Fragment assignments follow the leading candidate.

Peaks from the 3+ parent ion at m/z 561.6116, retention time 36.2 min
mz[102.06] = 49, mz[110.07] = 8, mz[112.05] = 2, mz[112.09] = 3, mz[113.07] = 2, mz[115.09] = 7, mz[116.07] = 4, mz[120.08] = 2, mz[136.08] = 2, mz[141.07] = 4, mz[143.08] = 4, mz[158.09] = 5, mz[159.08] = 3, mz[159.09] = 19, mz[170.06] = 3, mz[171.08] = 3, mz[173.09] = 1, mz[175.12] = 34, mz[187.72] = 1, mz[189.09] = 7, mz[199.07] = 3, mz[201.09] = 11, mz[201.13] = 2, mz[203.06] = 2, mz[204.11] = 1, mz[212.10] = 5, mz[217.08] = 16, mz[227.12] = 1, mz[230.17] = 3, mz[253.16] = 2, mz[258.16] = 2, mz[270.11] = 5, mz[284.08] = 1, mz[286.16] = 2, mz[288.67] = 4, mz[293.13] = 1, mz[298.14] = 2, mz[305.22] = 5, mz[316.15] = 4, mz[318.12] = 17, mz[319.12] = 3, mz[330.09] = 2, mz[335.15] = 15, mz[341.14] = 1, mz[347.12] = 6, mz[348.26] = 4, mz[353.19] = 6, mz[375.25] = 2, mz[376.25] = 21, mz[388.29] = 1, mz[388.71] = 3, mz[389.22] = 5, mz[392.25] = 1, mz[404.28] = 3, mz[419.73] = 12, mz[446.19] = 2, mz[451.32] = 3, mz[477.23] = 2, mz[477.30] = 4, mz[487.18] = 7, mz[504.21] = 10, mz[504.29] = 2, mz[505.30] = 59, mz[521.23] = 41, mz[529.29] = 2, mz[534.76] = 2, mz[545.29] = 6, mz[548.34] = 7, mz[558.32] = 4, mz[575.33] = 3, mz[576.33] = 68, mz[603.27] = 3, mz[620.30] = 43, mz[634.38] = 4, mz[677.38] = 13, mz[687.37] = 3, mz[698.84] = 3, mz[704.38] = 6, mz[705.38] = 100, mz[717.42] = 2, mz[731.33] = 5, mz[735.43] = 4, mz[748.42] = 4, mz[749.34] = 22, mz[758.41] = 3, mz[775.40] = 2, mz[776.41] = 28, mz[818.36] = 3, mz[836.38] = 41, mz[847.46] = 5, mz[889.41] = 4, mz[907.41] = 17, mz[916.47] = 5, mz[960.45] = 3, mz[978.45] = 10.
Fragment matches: y1 +R at 175.12; y2 +C[+57.0215] at 335.15; y3 +W at 521.23; y4 +V at 620.30; y5 +E at 749.34; y6 +S at 836.38; y7 +A at 907.41; y8 +A at 978.45; b1 +[+304.2071]-A at 376.25; b2 +E at 505.30; b3 +A at 576.33; b4 +E at 705.38; b5 +A at 776.41; b6 +A at 847.46; y1-NH3 at 158.09; y2-NH3 at 318.12; y3-NH3 at 504.21; y4-NH3 at 603.27; y5-H2O at 731.33; y6-H2O at 818.36; y7-H2O at 889.41; y8-H2O at 960.45; b3-H2O at 558.32; b5-H2O at 758.41; b7-H2O at 916.47; a1 at 348.26; a2 at 477.30; a3 at 548.34; a4 at 677.38; a5 at 748.42; int(AA-CO) at 115.09; int(AS-H2O) at 141.07; int(AA) at 143.08; int(AS) at 159.08; int(EA-CO) at 173.09; int(SE-CO) at 189.09; int(SE-H2O) at 199.07; int(EA) at 201.09; int(SE) at 217.08; int(VW-CO) at 258.16; int(VW) at 286.16; int(SEV-H2O) at 298.14; int(SEV) at 316.15; int(WC[+57.0215]-CO) at 319.12; int(WC[+57.0215]) at 347.12; int(VWC[+57.0215]) at 446.19; Imm-E at 102.06; Imm-R-NH3 at 112.09; Imm-W at 159.09; intact tag at 305.22
Possible identities: {"[+304.2071]-AEAEAASEVWC[+57.0215]R": 0.99}
PTMs: a TMTpro tag on the N-terminus and carbamidomethylation on C11 | Error: +4.5 ppm | Intensity explained: 84% | Bond coverage: 11 of 11 | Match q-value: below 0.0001 | Protein: Arf-GAP domain and FG repeat-containing protein 2 (Agfg2, Q80WC7) | Location: 20-31 | Taxon: Mus musculus | Measured neutral mass: 1681.813 Da | Order not fixed by the main ion series: none

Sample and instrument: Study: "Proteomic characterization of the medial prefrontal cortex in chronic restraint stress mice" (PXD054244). Species of origin: Mus musculus. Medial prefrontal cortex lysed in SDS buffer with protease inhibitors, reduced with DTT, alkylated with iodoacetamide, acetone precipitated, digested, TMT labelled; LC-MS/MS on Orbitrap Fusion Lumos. The sample: material: medial prefrontal cortex. The protein sample was treated with trypsin for digestion. Mass spectrometer used: Orbitrap Fusion Lumos.